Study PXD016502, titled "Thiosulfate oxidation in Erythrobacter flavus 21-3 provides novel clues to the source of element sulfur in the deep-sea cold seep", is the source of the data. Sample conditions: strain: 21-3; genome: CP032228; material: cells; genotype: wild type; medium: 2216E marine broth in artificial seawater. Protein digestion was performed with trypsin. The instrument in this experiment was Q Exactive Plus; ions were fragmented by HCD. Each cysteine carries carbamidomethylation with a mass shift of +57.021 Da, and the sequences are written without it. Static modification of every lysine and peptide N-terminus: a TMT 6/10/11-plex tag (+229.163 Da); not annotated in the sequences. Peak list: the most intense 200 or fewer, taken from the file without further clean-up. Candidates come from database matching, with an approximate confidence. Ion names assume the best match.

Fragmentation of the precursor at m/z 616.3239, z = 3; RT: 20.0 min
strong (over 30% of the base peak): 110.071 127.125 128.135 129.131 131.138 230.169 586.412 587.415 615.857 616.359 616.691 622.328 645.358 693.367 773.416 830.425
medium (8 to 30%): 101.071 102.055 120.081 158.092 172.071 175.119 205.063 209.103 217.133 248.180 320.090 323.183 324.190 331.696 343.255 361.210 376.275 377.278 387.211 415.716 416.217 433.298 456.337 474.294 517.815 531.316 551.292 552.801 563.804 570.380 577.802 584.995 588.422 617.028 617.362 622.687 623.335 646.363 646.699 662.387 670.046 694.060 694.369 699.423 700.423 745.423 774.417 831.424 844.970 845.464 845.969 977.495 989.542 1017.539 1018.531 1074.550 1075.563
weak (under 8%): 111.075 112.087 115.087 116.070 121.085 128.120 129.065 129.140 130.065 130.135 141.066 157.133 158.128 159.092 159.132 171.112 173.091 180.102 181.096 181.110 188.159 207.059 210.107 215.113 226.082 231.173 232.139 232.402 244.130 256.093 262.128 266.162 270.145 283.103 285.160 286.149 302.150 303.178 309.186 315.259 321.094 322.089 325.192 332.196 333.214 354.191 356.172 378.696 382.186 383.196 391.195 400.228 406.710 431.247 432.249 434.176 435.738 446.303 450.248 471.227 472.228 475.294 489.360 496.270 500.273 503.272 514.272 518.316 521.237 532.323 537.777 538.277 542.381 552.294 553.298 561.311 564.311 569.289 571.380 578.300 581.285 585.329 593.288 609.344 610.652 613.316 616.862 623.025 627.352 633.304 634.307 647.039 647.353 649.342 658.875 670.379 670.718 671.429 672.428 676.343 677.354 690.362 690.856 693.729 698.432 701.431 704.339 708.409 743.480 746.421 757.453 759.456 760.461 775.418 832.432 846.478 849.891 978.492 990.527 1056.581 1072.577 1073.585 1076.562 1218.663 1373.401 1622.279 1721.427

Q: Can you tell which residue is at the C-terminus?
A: Arginine, R.

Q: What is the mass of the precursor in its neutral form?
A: Subtract 1.00728 from the m/z and multiply the result by 3: 1845.950 Da.

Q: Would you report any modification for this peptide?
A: Modifications to report: none.

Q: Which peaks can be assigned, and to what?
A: 101.071 is imm(Q), 110.071 is imm(H), 111.075 is imm(H) iso1, 112.087 is imm(R-NH3), 120.081 is imm(F), 121.085 is imm(F) iso1, 127.125 is reporter ion, 128.135 is reporter ion, 129.065 is AG internal, 129.131 is reporter ion, 129.140 is reporter ion, 130.135 is reporter ion, 131.138 is reporter ion, 158.092 is y1-NH3, 171.112 is IG internal, 172.071 is GN internal, 173.091 is AT internal, 175.119 is y1, 181.110 is HA-CO internal, 209.103 is HA internal, 210.107 is HA internal iso1, 215.113 is y2-NH3, 230.169 is intact tag, 231.173 is intact tag iso1, 232.139 is y2, 244.130 is AAT internal, 286.149 is y3-NH3, 303.178 is y3, 333.214 is a1, 356.172 is FHA internal, 361.210 is b1, 382.186 is PFH internal, 391.195 is AATF internal, 406.710 is y8-H2O++, 415.716 is y8++, 416.217 is y8++ iso1, 446.303 is a2, 450.248 is y4, 474.294 is b2, 475.294 is b2 iso1, 531.316 is b3, 532.323 is b3 iso1, 537.777 is y10++, 538.277 is y10++ iso1, 551.292 is y5, 552.294 is y5 iso1, 569.289 is b8-NH3++, 577.802 is b8++, 578.300 is b8++ iso1, 593.288 is y11-NH3++, 610.652 is precursor-NH3+++, 613.316 is b9++, 617.362 is a4, 622.328 is y6, 623.335 is y6 iso1, 627.352 is b4-H2O, 645.358 is b4, 646.363 is b4 iso1, 676.343 is y7-NH3, 690.362 is b11-H2O++, 693.367 is y7, 694.369 is y7 iso1, 745.423 is a5, 746.421 is a5 iso1, 773.416 is b5, 774.417 is b5 iso1, 775.418 is b5 iso2, 830.425 is y8, 831.424 is y8 iso1, 832.432 is y8 iso2, 977.495 is y9, 978.492 is y9 iso1, 989.542 is a7, 1017.539 is b7, 1074.550 is y10

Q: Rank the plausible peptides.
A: MIGNQPFHAATFAGR (confident)

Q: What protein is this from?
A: UTP--glucose-1-phosphate uridylyltransferase (D0Y83_03940, A0A5P6N900), residues 244 to 258; the same sequence is also encoded elsewhere (other genes: 1).

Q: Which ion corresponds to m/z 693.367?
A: The ion at m/z 693.367 is y7, corresponding to the last 7 residues (AATFAGR), charge 1+.

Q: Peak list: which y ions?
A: y1, y2, y3, y4, y5, y6, y7, y8, y9 and y10.

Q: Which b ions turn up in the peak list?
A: b1, b2, b3, b4, b5, b7, b8 and b9.